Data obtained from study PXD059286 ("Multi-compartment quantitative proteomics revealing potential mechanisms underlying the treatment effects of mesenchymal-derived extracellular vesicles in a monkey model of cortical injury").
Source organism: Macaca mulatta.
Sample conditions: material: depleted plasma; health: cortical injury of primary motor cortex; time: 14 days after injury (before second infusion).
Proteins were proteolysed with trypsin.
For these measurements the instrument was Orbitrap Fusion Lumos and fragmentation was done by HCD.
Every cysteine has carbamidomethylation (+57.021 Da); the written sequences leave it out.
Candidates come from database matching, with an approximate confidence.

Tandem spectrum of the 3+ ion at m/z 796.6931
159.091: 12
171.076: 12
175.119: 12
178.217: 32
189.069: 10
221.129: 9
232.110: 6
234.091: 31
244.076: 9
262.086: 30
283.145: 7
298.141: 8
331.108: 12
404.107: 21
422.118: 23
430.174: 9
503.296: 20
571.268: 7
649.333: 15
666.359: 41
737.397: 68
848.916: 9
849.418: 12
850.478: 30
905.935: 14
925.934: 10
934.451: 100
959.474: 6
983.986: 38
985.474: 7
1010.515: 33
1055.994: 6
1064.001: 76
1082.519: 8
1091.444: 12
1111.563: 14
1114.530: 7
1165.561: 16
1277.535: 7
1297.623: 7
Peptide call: CTCVGNGRGEWTCIAYSQLR (almost certain, 99%)
Chemical formula: C98H154N32O32S3 | Precursor error: +0.2 ppm | Intensity explained: 81% | From protein: Fibronectin (FN1, G7N8U7) | Stretches of unproven order: G7-E10, S17-L19
Ions assigned: y(1) (175.119), y(4) (503.296), y(5) (666.359), y(6) (737.397), y(7) (850.478), y(8) (1010.515), y(9) (1111.563), y(10) (1297.623), y(10)++ (649.333), y(14)++ (848.916), y(15)++ (905.935), y(16)++ (934.451), y(17)++ (983.986), y(18)++ (1064.001), y(19)++ (1114.530), b(2) (262.086), b(3) (422.118), b(10) (1091.444), b(11) (1277.535), y(16)-NH3++ (925.934), b(2)-H2O (244.076), b(3)-H2O (404.107), a(2) (234.091), imm W (159.091), y(14)++ 13C (849.418)